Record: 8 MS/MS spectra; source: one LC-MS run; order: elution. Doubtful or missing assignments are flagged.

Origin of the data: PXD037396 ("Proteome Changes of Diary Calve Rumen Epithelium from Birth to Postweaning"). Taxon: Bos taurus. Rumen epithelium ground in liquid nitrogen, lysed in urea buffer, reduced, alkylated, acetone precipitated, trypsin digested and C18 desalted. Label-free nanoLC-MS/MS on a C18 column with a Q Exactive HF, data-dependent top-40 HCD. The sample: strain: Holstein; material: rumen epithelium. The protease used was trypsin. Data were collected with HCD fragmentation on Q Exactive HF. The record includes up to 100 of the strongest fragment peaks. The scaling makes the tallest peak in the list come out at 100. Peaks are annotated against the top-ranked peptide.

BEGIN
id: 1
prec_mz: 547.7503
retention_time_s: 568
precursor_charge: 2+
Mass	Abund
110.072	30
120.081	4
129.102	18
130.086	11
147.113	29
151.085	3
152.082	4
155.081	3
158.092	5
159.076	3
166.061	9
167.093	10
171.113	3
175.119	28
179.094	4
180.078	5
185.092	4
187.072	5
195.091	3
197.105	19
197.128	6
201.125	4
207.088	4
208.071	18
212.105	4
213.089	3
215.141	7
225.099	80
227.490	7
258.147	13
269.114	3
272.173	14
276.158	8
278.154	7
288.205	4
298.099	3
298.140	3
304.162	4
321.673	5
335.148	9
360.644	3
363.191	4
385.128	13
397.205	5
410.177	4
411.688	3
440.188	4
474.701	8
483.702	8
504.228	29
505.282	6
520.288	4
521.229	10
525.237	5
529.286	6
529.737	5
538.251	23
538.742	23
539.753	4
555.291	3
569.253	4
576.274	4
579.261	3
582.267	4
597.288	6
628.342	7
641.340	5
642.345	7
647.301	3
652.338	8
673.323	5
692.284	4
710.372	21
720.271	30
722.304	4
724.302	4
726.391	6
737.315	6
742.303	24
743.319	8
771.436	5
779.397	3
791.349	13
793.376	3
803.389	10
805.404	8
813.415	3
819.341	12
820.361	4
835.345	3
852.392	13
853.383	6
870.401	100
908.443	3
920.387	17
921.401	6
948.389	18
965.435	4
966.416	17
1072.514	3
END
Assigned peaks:
147.113 → y1 +K
276.158 → y2 +E
597.288 → y5 +AE[Cation:Na]V
710.372 → y6 +I
870.401 → y7 +C[Carbamidomethyl]
504.228 → y8^2 +H
225.099 → b2 +SH
385.128 → b3 +C[Carbamidomethyl]
569.253 → b5 +IA
720.271 → b6 +E[Cation:Na]
360.644 → b6^2
819.341 → b7 +V
410.177 → b7^2
948.389 → b8 +E
474.701 → b8^2
129.102 → y1-18
130.086 → y1-17
258.147 → y2-18
852.392 → y7-18
853.383 → y7-17
207.088 → b2-18
197.105 → a2
692.284 → a6
791.349 → a7
538.742 → precursor-18^2
298.099 → internal HC[Carbamidomethyl]
110.072 → Imm-H
Match: SHC[Carbamidomethyl]IAEVEK, carrying a sodium ion in place of a proton (+21.982 Da) at an undetermined site (90%)

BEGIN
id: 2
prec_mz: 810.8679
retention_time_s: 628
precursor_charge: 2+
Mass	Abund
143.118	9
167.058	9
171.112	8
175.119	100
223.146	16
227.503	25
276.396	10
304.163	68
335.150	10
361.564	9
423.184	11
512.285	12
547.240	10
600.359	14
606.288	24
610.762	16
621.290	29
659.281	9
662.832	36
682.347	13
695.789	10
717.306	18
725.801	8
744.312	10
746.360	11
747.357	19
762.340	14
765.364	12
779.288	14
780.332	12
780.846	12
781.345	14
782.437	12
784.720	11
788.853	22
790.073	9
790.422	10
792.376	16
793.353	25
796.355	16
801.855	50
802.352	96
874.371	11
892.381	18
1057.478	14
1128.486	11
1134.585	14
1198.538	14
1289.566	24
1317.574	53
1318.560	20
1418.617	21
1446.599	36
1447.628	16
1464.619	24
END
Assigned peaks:
175.119 → y1 +R
304.163 → y2 +E
547.240 → y4 +NE
747.357 → y6 +LS
1198.538 → y10
725.801 → y12^2 +TE[Cation:Na]
171.112 → b2 +AV
423.184 → b4 +TE[Cation:Na]
874.371 → b8
1317.574 → b12
659.281 → b12^2
1446.599 → b13 +E
717.306 → y12-17^2
143.118 → a2
1289.566 → a12
801.855 → precursor-18^2
802.352 → precursor-17^2
Match: AVTEQGHELSNEER, carrying a sodium ion in place of a proton (+21.982 Da) at an undetermined site (30%)

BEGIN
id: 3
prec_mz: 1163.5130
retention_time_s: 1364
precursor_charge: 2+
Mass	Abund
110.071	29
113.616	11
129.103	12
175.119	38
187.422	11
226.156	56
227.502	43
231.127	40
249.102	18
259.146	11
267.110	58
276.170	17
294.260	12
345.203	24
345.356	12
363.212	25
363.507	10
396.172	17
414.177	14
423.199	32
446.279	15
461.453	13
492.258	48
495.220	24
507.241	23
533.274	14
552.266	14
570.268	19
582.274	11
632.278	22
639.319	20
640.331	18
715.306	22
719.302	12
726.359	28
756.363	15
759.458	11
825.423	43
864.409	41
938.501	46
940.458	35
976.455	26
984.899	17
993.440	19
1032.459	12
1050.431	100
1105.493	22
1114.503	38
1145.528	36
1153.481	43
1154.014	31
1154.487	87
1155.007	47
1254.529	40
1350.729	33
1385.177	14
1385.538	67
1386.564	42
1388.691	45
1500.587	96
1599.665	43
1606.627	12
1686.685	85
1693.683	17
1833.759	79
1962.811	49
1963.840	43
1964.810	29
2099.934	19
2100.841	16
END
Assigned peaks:
175.119 → y1 +R
276.170 → y2 +T
446.279 → y4 +AV
864.409 → y8
993.440 → y9 +E
1153.481 → y10 +C[Carbamidomethyl]
1254.529 → y11 +T
1385.538 → y12 +M
1500.587 → y13 +D
1599.665 → y14 +V
1686.685 → y15 +S
1833.759 → y16 +F
1962.811 → y17 +E
1050.431 → y18^2 +H
226.156 → b2 +PK
363.212 → b3 +H
492.258 → b4 +E
639.319 → b5 +F
726.359 → b6 +S
825.423 → b7 +V
940.458 → b8 +D
1105.493 → y19-18^2
345.203 → b3-18
1154.014 → precursor-18^2
1154.487 → precursor-17^2
267.110 → internal HE
414.177 → internal HEF
110.071 → Imm-H
Match: PKHEFSVDMTC[Carbamidomethyl]EGC[Carbamidomethyl]SNAVTR via the M+1 peak (99%)
Matched intensity: 57%; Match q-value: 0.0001; Order taken from the database: P1-K2, G13-N16, A17-V18

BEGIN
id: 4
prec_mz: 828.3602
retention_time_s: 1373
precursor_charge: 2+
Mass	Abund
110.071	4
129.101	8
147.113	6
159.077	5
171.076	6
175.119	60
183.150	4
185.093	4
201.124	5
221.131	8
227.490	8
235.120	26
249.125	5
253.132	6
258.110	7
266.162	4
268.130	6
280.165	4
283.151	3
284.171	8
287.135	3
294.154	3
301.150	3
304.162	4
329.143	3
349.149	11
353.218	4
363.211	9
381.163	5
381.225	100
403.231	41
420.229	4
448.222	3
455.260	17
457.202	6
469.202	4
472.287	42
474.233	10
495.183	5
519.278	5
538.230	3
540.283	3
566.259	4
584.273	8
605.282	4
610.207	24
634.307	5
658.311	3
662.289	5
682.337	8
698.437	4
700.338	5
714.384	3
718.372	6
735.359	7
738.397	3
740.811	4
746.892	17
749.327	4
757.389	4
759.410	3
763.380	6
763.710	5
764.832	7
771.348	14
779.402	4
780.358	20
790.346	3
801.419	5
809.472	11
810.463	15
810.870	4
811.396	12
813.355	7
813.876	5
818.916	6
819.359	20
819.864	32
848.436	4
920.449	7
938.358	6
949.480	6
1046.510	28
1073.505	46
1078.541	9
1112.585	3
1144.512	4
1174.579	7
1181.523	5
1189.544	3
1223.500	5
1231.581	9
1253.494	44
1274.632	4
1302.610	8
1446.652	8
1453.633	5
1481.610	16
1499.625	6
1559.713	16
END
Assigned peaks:
175.119 → y1 +R
304.162 → y2 +E
403.231 → y3 +V
718.372 → y6 +LSD
1046.510 → y9 +AQE
749.327 → y13^2
159.077 → b2 +SA
495.183 → b5 +NAE[Cation:Na]
610.207 → b6 +D
938.358 → b9 +AQE
1253.494 → b12 +LSD
1481.610 → b14 +VE
287.135 → y2-17
1144.512 → y10-17
740.811 → y13-17^2
819.359 → precursor-18^2
819.864 → precursor-18^2 iso1
Match: SANAEDAQELSDVER with a sodium ion in place of a proton (+21.982 Da) (unlocalised) (90%)

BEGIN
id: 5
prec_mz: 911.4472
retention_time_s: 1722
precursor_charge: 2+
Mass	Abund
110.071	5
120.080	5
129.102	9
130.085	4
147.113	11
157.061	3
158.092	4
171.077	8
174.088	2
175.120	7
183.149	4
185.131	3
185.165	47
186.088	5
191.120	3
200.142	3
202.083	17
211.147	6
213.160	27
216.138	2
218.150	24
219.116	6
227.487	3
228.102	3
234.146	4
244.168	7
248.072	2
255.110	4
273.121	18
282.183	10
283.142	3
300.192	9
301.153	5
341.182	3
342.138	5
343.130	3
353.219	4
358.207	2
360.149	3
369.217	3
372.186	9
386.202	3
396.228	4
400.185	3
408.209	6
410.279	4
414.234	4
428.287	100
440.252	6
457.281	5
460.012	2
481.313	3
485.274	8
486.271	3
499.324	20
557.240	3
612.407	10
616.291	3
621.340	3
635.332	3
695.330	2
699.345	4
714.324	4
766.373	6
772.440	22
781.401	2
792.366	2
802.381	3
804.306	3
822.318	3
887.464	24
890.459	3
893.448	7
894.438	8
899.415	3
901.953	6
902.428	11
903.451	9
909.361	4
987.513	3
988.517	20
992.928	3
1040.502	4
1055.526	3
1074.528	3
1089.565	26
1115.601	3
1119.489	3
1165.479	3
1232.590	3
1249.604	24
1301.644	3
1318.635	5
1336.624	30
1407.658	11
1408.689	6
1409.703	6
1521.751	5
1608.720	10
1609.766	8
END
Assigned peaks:
147.113 → y1 +K
234.146 → y2 +S
408.209 → y4 +SS
635.332 → y7 +AGV
766.373 → y8 +M
903.451 → y9 +H
1040.502 → y10 +H
219.116 → b2 +FA
781.401 → b8
1055.526 → b10 +HH
129.102 → y1-18
130.085 → y1-17
216.138 → y2-18
191.120 → a2
901.953 → precursor-18^2
902.428 → precursor-17^2
110.071 → Imm-H
120.080 → Imm-F
Match: FAASGSFLHHMAGVSSSK via the M+1 peak (75%)

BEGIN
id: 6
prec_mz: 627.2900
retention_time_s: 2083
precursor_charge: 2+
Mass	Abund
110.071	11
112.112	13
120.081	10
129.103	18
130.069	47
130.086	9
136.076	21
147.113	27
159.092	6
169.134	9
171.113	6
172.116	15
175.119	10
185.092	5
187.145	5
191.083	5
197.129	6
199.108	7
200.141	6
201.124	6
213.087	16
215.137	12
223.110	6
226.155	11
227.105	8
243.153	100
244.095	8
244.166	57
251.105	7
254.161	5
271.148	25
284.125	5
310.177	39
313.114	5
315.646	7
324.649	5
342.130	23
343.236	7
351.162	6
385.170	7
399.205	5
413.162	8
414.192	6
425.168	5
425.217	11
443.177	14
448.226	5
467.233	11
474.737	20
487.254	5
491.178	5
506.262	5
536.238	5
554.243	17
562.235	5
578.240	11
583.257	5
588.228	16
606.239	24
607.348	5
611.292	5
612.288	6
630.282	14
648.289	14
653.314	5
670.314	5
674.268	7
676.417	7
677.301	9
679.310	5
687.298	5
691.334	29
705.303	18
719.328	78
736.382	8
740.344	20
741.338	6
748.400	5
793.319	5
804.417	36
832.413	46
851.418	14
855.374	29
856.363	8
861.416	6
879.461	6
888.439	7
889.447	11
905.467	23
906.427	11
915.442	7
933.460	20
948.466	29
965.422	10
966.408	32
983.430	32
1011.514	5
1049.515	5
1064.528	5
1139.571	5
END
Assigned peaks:
147.113 → y1 +K
310.177 → y2 +Y
554.243 → y4 +ED
653.314 → y5 +V
740.344 → y6 +S
855.374 → y7 +D
983.430 → y8 +Q
271.148 → b2 +[Delta:H(2)C(2)]-IM
399.205 → b3 +Q
129.103 → y1-18
130.086 → y1-17
536.238 → y4-18
965.422 → y8-18
966.408 → y8-17
583.257 → b5-18
112.112 → a1
243.153 → a2
136.076 → Imm-Y
Match: [Delta:H(2)C(2)]-IMQDSVEDYK (85%)
Matched intensity: 30%; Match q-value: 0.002; Order taken from the database: I1-M2, E7-D8

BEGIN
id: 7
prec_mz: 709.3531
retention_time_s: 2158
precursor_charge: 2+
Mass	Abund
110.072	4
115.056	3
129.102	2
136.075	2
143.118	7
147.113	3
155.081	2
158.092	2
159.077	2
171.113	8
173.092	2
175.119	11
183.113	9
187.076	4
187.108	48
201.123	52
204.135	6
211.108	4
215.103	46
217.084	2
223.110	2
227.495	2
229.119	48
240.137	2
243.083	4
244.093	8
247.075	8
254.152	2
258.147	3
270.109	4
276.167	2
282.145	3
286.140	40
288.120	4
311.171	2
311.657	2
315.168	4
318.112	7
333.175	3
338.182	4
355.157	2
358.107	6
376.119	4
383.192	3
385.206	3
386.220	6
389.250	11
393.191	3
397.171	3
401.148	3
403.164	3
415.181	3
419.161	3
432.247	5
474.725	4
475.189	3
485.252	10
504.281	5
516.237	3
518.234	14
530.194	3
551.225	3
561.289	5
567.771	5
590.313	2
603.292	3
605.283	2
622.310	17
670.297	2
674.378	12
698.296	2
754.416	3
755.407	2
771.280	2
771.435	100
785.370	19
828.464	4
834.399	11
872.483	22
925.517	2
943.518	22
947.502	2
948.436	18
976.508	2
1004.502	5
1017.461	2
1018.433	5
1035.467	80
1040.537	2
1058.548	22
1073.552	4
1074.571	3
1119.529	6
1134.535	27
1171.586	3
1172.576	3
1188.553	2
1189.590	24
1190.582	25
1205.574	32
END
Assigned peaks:
175.119 → y1 +R
276.167 → y2 +T
389.250 → y3 +L
504.281 → y4 +D
674.378 → y6 +GI
771.435 → y7 +P
386.220 → y7^2
872.483 → y8 +T
943.518 → y9 +A
1058.548 → y10 +D
1189.590 → y11 +M
229.119 → b2 +VE
475.189 → b4 +MD
158.092 → y1-17
754.416 → y7-17
925.517 → y9-18
1040.537 → y10-18
1171.586 → y11-18
211.108 → b2-18
201.123 → a2
270.109 → internal DAT-18
286.140 → internal GID
288.120 → internal DAT
318.112 → internal MDA
358.107 → internal EMD-18
376.119 → internal EMD
383.192 → internal PGID
419.161 → internal MDAT
Match: VEMDATPGIDLTR (99%)
Matched intensity: 44%; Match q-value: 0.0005; Cleavage: one end was not made by the enzyme; Order taken from the database: V1-E2, G8-I9

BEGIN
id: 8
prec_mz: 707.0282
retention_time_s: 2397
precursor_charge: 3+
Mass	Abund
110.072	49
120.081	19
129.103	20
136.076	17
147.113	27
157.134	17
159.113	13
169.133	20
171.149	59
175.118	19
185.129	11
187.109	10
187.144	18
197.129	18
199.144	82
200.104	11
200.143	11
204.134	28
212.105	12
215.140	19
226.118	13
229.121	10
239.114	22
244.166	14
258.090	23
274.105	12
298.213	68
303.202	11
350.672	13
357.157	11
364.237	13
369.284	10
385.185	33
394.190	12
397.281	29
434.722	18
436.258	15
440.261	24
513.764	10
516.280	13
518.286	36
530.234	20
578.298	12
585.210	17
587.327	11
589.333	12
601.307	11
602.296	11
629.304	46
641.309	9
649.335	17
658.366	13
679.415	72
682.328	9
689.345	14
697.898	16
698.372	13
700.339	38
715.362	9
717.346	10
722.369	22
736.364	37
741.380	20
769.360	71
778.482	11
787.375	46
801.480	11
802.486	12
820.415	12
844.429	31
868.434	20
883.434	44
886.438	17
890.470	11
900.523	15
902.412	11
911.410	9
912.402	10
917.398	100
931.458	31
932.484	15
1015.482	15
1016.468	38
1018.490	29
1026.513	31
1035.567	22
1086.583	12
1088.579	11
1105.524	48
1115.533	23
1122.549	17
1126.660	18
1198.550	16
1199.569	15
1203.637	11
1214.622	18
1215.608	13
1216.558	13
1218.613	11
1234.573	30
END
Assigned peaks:
147.113 → y1 +K
578.298 → y5
649.335 → y6 +A
736.364 → y7 +S
883.434 → y8 +F
364.237 → b3 +LIH
820.415 → b8
1122.549 → b11 +STN
886.438 → b17^2
129.103 → y1-18
641.309 → y12-17^2
1105.524 → b11-17
1218.613 → b12-17
110.072 → Imm-H
120.081 → Imm-F
Match: LIHVAGNDSTNIFSAC[Carbamidomethyl]ASIK via the M+1 peak (90%)
Matched intensity: 16%; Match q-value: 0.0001; Order taken from the database: L1-H3, V4-D8, S9-N11, C16-A17, S18-I19